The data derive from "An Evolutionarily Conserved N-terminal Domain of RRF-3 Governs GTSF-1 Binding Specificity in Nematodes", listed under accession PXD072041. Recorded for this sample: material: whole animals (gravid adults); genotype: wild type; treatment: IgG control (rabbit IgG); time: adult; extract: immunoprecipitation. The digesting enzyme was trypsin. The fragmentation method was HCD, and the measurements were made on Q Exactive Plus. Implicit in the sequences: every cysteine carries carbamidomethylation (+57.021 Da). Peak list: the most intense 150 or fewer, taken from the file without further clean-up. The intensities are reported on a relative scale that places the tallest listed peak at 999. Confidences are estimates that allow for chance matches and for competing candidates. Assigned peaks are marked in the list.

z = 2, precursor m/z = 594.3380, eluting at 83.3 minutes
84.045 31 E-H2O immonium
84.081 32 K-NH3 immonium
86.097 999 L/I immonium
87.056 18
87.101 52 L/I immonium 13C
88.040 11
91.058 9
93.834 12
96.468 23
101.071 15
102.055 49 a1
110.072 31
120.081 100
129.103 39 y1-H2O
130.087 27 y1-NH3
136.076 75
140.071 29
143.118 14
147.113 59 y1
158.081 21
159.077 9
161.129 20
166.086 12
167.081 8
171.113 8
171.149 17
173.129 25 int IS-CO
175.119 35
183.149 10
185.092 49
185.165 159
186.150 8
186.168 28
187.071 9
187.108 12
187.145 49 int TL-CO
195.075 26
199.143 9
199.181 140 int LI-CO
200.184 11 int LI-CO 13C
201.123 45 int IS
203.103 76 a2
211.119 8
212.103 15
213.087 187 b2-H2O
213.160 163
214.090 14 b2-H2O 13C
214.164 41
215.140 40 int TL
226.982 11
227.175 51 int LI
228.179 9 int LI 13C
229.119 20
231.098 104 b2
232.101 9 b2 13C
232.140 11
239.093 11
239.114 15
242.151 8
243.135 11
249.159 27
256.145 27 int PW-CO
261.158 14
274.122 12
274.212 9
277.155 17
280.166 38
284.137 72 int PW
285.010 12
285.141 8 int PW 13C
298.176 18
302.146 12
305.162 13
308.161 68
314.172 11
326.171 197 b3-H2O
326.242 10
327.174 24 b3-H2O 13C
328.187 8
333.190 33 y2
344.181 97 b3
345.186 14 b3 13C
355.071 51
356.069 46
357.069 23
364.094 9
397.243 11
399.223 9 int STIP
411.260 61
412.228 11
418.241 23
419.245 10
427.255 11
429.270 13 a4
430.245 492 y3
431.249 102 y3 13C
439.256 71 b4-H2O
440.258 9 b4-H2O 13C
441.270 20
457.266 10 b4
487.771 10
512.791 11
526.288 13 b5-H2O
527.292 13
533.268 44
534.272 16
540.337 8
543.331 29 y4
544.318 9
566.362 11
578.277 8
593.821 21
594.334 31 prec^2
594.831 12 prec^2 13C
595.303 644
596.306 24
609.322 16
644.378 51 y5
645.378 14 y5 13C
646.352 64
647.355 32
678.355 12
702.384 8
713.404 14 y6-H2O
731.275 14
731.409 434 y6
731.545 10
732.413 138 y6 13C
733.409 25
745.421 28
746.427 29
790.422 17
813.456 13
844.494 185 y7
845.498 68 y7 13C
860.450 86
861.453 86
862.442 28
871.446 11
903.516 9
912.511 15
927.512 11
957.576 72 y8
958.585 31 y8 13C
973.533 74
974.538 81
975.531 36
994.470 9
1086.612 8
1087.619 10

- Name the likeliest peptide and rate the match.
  {"ETLISTIPWK": "99%"}

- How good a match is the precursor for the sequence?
  Calculated m/z 594.3372 implies an error of +1.4 ppm.

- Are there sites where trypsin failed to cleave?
  No missed sites.